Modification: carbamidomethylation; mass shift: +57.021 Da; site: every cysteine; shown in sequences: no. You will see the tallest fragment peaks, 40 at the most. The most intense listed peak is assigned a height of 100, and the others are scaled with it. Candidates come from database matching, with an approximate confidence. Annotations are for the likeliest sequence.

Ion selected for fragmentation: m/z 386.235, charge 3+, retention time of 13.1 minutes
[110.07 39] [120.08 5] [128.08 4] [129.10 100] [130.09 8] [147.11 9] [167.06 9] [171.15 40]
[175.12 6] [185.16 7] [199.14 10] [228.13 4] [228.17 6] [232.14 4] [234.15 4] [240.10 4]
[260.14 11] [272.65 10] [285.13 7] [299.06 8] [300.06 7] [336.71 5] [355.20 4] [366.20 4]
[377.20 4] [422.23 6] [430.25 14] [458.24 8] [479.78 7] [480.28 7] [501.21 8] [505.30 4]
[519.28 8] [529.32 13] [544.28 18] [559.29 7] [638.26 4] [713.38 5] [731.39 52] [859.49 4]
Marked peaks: 147.11 [y1 +K]; 377.20 [y3 +TE]; 505.30 [y4 +K]; 731.39 [y6 +PE]; 366.20 [y6++]; 859.49 [y7 +K]; 430.25 [y7++]; 479.78 [y8++ +V]; 529.32 [y9++ +V]; 199.14 [b2 +VV]; 129.10 [y1-H2O]; 130.09 [y1-NH3]; 713.38 [y6-H2O]; 171.15 [a2]; 355.20 [internal KPE]; 480.28 [y8++ isotope]
Best hit: VVVKPEKTEK
How sure: 99%
Formula: C52H93N13O16; Matched intensity: 59%; From protein: Protein PRRC2C (PRRC2C, Q9Y520); Taxon: Homo sapiens; Residues the ladder does not order: P5-E6, T8-E9

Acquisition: Source organism: Homo sapiens. Recorded for this sample: strain: HEK293T; medium: DMEM with 10% fetal calf serum and 2 mM glutamine; method: Q Exactive, HCD, label-free. Enzyme used for proteolysis: trypsin. Peptides were fragmented with HCD.